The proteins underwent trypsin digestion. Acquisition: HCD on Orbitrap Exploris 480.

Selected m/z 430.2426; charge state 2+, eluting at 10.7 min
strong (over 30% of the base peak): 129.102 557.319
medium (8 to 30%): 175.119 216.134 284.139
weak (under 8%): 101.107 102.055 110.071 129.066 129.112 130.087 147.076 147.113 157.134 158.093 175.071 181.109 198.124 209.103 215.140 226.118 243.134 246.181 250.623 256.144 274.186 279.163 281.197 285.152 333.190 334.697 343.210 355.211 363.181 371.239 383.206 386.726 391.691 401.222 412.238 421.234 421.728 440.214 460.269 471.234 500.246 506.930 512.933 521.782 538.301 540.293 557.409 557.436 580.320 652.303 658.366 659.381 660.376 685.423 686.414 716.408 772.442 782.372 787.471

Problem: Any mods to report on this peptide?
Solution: Modifications to report: none.

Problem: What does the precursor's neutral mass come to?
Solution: 858.471 Da, i.e. (m/z − 1.00728) × 2.

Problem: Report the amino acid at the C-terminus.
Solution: R, that is, arginine.

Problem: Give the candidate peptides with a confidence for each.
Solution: SSKPWVR
P(correct): 99%

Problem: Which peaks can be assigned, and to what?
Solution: 101.11 (imm K) | 147.08 (a2+) | 158.09 (y1-NH3+) | 175.07 (b2+) | 175.12 (y1+) | 198.12 (internal SK-H2O) | 216.13 (internal SK) | 256.14 (internal PW-CO) | 274.19 (y2+) | 279.16 (y4++) | 284.14 (internal PW) | 285.15 (b3-H2O+) | 334.70 (y5-NH3++) | 343.21 (y5++) | 383.21 (internal PWV) | 386.73 (y6++) | 421.23 (p-H2O++) | 421.73 (p-NH3++) | 460.27 (y3+) | 540.29 (y4-NH3+) | 557.32 (y4+) | 772.44 (y6+)

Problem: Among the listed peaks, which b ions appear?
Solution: b2.

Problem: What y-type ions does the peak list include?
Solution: y1, y2, y3, y4, y5 and y6.

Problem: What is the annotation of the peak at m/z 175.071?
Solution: The signal at m/z 175.071 corresponds to b2+, namely the first 2 residues (SS), charge 1+.